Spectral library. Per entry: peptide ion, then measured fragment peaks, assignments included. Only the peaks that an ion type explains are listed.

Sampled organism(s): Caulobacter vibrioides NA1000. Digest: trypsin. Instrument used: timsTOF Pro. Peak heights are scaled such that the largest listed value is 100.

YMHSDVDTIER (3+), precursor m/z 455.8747
304.158 24.7 <y2> / 317.617 24.9 <b5^2> / 340.127 29.0 <internal HSD> / 356.140 14.3 <internal MHS> / 417.248 100.0 <y3> / 432.172 25.8 <b3> / 518.286 97.7 <y4> / 616.215 47.7 <b5-18> / 633.320 69.6 <y5> / 634.229 16.1 <b5> /
733.297 30.7 <b6> / 848.328 15.2 <b7>
Assignment confidence: firm, 99%